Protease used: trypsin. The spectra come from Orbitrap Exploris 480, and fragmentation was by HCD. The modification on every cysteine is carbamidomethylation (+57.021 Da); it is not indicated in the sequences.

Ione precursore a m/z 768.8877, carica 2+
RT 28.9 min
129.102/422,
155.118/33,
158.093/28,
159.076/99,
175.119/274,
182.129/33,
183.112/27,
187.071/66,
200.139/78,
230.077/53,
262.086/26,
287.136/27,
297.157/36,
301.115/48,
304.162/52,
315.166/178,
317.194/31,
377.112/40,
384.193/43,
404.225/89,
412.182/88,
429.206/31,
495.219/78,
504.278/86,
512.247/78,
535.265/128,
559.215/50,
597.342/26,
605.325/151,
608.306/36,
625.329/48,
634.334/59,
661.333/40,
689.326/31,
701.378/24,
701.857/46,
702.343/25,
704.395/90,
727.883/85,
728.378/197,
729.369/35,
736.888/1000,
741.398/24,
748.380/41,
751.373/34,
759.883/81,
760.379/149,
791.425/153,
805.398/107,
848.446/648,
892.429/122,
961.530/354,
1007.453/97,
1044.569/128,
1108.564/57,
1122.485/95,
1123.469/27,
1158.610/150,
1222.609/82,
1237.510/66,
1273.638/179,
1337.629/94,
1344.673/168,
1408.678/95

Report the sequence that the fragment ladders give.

The precursor has m/z 768.8877 and charge 2+, which gives a neutral mass of 1535.761 Da.

y series (read from the C-terminus; start 19.018, water plus a proton):
y1 175.119: +156.101 = R
y2 304.162: +129.043 = E
y4 504.278: +200.116 = maybe L/I + S, or T + V; order not shown
y5 605.325: +101.047 = T
y6 704.395: +99.070 = V
y7 791.425: +87.030 = S
y8 848.446: +57.021 = G
y9 961.530: +113.084 = L/I
y10 1108.564: +147.034 = M(+15.99)
y11 1222.609: +114.045 = N
y12 1337.629: +115.020 = D
y13 1408.678: +71.049 = A
From the end of the y ladder to the whole peptide (MH+): 128.09 = K

b series | from N-terminus | start H+ (1.007):
b2 200.139: +199.132 = maybe A + K; order not shown
b3 315.166: +115.027 = D
b4 429.206: +114.040 = N
b6 689.326: +260.120 = maybe L/I + M(+15.99), or P + Y; order not shown

What the steps support is KADNM(ox)LGSVT<200.116>ER; they leave the rest open. L = Leu or Ile.

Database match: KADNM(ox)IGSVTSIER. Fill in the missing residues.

200.116 Da is SI, whose residues add up to 200.116.
Its calculated mass is 1535.761 Da, and the precursor gives 1535.761.

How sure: confident
Annotation: [(158.093, "y1-NH3"), (175.119, "y1"), (182.129, "b2-H2O"), (183.112, "b2-NH3"), (200.139, "b2"), (230.077, "int. DN"), (262.086, "int. NM(ox)"), (287.136, "y2-NH3"), (297.157, "b3-H2O"), (304.162, "y2"), (315.166, "b3"), (377.112, "int. DNM(ox)"), (412.182, "b4-NH3"), (429.206, "b4"), (504.278, "y4"), (512.247, "b5-CH4SO"), (559.215, "b5-NH3"), (605.325, "y5"), (608.306, "b12-H2O 2+"), (625.329, "b6-CH4SO"), (661.333, "a6"), (689.326, "b6"), (704.395, "y6"), (736.888, "precursor-CH4SO 2+"), (759.883, "precursor-H2O 2+"), (760.379, "precursor-NH3 2+"), (791.425, "y7"), (848.446, "y8"), (961.530, "y9"), (1044.569, "y10-CH4SO"), (1108.564, "y10"), (1158.610, "y11-CH4SO"), (1222.609, "y11"), (1273.638, "y12-CH4SO"), (1337.629, "y12"), (1344.673, "y13-CH4SO"), (1408.678, "y13")]
Likely also present: DANDDDSGNVMSAAR/2 at m/z 769.31, with b2 187.071, b3 301.115, y3 317.194, y4 404.225, y5 535.265, y6 634.334, y7 748.380, y8 805.398, y9 892.429, y10 1007.453, y11 1122.485, y12 1237.510